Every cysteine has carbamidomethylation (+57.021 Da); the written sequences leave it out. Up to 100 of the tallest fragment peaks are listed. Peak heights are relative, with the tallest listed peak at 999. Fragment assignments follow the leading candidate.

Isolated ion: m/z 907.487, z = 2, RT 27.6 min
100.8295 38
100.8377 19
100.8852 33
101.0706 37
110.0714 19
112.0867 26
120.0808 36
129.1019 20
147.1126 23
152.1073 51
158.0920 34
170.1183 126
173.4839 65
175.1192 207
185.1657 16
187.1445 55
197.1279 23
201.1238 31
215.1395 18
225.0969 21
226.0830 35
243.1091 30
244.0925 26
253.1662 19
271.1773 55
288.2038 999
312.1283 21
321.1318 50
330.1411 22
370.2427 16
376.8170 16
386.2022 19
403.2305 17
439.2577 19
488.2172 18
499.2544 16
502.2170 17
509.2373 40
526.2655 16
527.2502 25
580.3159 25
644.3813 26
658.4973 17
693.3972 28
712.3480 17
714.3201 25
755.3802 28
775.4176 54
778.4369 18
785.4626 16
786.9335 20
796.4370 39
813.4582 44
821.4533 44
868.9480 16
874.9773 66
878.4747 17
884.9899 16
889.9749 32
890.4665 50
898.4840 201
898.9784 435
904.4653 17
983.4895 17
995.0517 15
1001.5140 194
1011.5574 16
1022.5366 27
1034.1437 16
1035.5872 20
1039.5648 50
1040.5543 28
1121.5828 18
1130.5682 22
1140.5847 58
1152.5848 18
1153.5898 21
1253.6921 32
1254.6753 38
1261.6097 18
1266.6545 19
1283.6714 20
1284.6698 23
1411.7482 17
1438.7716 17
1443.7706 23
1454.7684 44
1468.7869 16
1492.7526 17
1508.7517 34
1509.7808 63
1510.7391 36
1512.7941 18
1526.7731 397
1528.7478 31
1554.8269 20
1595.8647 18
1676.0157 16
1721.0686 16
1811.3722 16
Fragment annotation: 175.1192: y1 | 288.2038: y2 | 403.2305: y3 | 644.3813: y5 | 775.4176: y6 | 904.4653: y7 | 1001.5140: y8 | 243.1091: b2 | 330.1411: b3 | 813.4582: b6 | 1039.5648: b8 | 1283.6714: b10 | 1411.7482: b11 | 1526.7731: b12 | 158.0920: y1-NH3 | 271.1773: y2-NH3 | 386.2022: y3-NH3 | 983.4895: y8-H2O | 1140.5847: y9-NH3 | 1253.6921: y10-NH3 | 1554.8269: y12-NH3 | 225.0969: b2-H2O | 226.0830: b2-NH3 | 312.1283: b3-H2O | 526.2655: b4-H2O | 527.2502: b4-NH3 | 796.4370: b6-NH3 | 1022.5366: b8-NH3 | 1152.5848: b9-H2O | 1153.5898: b9-NH3 | 1266.6545: b10-NH3 | 1508.7517: b12-H2O | 755.3802: b12-NH3²⁺ | 101.0706: a1 | 785.4626: a6 | 1011.5574: a8 | 898.4840: precursor-H2O²⁺ | 898.9784: precursor-NH3²⁺ | 244.0925: internal QD | 488.2172: internal MLQD | 714.3201: internal PEMLQD | 112.0867: imm(R-NH3) | 1284.6698: b10 iso1
ID: QNSK[hydroxyisobutyryl]LRPEMLQDLR (prob. 0.90)
Formula: C76H132N24O25S | Share of listed intensity explained: 68% | Bonds covered: 10 of 13 | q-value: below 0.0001 | Source protein: Neuron-specific calcium-binding protein hippocalcin (Hpca, P84075) | Protein's organism: Mus musculus | Measured neutral mass: 1812.959 Da | Residues whose order the peaks leave open: Q1-N2, K4-R6

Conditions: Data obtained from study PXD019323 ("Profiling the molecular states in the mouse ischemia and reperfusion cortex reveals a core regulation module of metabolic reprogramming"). Source species: Mus musculus. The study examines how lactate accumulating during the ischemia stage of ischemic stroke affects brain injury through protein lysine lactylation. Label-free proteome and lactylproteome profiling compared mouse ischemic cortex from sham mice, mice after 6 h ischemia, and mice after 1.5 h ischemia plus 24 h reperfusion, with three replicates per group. Peptides were produced with trypsin as the protease. Setup: Q Exactive Plus, HCD.